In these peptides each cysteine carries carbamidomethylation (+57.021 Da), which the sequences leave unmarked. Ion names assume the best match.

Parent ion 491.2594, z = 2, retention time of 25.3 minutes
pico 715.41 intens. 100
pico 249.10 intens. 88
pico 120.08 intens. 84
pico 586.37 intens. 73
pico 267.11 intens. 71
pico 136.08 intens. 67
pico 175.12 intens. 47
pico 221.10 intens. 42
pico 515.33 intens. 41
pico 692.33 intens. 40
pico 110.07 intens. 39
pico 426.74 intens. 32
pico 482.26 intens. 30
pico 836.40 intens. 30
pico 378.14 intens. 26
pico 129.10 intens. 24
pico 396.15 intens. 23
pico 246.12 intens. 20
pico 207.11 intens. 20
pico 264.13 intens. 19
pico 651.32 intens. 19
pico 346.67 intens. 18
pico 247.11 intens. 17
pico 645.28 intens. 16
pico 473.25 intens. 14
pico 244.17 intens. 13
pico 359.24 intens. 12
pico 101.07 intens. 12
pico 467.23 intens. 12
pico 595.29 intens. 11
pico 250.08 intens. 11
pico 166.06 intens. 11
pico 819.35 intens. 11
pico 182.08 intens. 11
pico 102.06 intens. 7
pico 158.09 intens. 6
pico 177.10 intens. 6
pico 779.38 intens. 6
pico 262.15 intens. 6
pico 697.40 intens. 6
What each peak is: 175.12 = y1, 359.24 = y3, 515.33 = y5, 586.37 = y6, 715.41 = y7, 426.74 = y8^2+, 267.11 = b2, 396.15 = b3, 158.09 = y1-NH3, 697.40 = y7-H2O, 249.10 = b2-H2O, 378.14 = b3-H2O, 102.06 = a1, 482.26 = prec-H2O^2+, 110.07 = imm(H)
Proposed peptide: EHEAGVALR
P(correct): 99%
Modified residues: none | Formula: C41H68N14O14 | Calculated monoisotopic mass: 980.5039 Da | Cleavages seen: 6 of 8 | Observed mass: 980.504 Da

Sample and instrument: The digesting enzyme was trypsin. Instrument: Q Exactive HF, HCD.